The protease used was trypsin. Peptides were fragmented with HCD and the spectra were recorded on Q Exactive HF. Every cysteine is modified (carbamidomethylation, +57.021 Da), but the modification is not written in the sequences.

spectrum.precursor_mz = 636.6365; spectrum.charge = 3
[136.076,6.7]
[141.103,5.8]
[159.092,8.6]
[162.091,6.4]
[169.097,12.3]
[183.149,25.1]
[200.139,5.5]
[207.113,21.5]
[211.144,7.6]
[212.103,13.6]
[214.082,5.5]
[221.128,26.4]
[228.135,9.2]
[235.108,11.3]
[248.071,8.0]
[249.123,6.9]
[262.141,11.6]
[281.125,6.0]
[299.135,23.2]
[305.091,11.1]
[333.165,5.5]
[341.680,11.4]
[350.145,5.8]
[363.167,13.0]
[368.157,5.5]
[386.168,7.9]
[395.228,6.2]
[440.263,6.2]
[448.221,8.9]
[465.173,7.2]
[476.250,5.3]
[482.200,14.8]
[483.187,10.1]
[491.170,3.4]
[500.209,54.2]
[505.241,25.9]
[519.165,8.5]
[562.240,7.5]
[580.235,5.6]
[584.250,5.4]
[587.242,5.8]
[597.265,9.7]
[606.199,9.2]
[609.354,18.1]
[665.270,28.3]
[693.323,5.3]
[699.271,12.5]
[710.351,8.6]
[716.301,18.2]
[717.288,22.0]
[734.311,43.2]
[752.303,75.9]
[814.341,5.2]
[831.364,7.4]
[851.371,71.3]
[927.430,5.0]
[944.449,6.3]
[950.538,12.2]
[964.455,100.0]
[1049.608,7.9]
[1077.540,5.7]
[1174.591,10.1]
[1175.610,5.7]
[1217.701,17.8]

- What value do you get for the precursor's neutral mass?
  Using (m/z − 1.00728) × 3, the mass is 1906.888 Da.

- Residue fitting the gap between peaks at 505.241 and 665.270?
  Gap 160.029: cysteine (C) with carbamidomethylation, residue mass 160.031.

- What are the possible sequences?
  FSPNSSNPIIVSCGWDK
Chance of being right: 0.99

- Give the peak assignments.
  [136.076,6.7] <none>
[141.103,5.8] <none>
[159.092,8.6] <W immonium>
[162.091,6.4] <none>
[169.097,12.3] <none>
[183.149,25.1] <internal PI-CO>
[200.139,5.5] <none>
[207.113,21.5] <a2>
[211.144,7.6] <internal PI>
[212.103,13.6] <internal PN>
[214.082,5.5] <none>
[221.128,26.4] <none>
[228.135,9.2] <none>
[235.108,11.3] <b2>
[248.071,8.0] <internal SC>
[249.123,6.9] <none>
[262.141,11.6] <y2>
[281.125,6.0] <internal SPN-H2O>
[299.135,23.2] <internal SPN>
[305.091,11.1] <internal SCG>
[333.165,5.5] <none>
[341.680,11.4] <none>
[350.145,5.8] <none>
[363.167,13.0] <none>
[368.157,5.5] <none>
[386.168,7.9] <internal SPNS>
[395.228,6.2] <none>
[440.263,6.2] <none>
[448.221,8.9] <y3>
[465.173,7.2] <none>
[476.250,5.3] <none>
[482.200,14.8] <none>
[483.187,10.1] <none>
[491.170,3.4] <internal SCGW>
[500.209,54.2] <internal PNSSN>
[505.241,25.9] <y4>
[519.165,8.5] <internal CGWD>
[562.240,7.5] <none>
[580.235,5.6] <none>
[584.250,5.4] <none>
[587.242,5.8] <none>
[597.265,9.7] <internal PNSSNP>
[606.199,9.2] <none>
[609.354,18.1] <none>
[665.270,28.3] <y5>
[693.323,5.3] <none>
[699.271,12.5] <none>
[710.351,8.6] <none>
[716.301,18.2] <b7-H2O>
[717.288,22.0] <b7-NH3>
[734.311,43.2] <b7>
[752.303,75.9] <y6>
[814.341,5.2] <b8-NH3>
[831.364,7.4] <b8>
[851.371,71.3] <y7>
[927.430,5.0] <none>
[944.449,6.3] <b9>
[950.538,12.2] <none>
[964.455,100.0] <y8>
[1049.608,7.9] <none>
[1077.540,5.7] <y9>
[1174.591,10.1] <y10>
[1175.610,5.7] <none>
[1217.701,17.8] <none>

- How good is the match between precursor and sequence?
  The mass error is -0.4 ppm, as the calculated m/z is 636.6367.

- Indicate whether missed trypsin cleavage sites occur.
  No missed sites.

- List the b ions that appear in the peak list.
  b2, b7, b8 and b9.